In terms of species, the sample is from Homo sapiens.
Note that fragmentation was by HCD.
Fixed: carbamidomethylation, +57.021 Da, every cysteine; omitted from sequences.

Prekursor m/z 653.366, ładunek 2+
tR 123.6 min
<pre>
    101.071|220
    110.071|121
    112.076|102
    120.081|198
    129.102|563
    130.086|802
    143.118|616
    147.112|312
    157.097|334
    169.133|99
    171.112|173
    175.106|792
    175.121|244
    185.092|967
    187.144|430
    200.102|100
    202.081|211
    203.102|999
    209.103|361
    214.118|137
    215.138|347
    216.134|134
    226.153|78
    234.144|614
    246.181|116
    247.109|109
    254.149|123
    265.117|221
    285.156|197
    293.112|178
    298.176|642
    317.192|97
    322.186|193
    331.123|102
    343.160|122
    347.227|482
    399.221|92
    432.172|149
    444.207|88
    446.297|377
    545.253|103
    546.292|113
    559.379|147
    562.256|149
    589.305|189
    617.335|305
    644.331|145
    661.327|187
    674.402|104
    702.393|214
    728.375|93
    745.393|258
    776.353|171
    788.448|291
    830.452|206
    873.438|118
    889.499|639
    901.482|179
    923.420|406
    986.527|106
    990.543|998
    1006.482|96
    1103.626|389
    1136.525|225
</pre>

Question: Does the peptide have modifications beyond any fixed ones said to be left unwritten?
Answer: No, none to report.

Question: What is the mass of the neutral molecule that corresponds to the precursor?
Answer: 1304.717 Da = 2 × (m/z − 1.00728).

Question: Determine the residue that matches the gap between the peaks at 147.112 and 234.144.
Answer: gap=87.032; residue=serine (S); residue mass=87.032

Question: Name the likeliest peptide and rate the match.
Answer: TTLTTNDIVISK (99%)

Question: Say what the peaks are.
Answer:
m/z 147.11: y1+ +K
m/z 234.14: y2+ +S
m/z 347.23: y3+ +I
m/z 446.30: y4+ +V
m/z 559.38: y5+ +I
m/z 674.40: y6+ +D
m/z 788.45: y7+ +N
m/z 889.50: y8+ +T
m/z 990.54: y9+ +T
m/z 1103.63: y10+ +L
m/z 203.10: b2+ +TT
m/z 129.10: y1-H2O+
m/z 130.09: y1-NH3+
m/z 216.13: y2-H2O+
m/z 185.09: b2-H2O+
m/z 298.18: b3-H2O+
m/z 399.22: b4-H2O+
m/z 175.11: a2+
m/z 187.14: int TL-CO
m/z 215.14: int TL
m/z 331.12: int TND
m/z 343.16: int NDI
m/z 432.17: int TTND
m/z 444.21: int TNDI

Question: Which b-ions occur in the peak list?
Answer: b2.

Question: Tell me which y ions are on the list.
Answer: y1, y2, y3, y4, y5, y6, y7, y8, y9 and y10.

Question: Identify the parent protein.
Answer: Protein Red (IK, Q13123), residues 270 to 281.

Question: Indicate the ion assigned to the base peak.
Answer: Peak at m/z 203.102, assigned b2+: the first 2 residues (TT), charge 1+.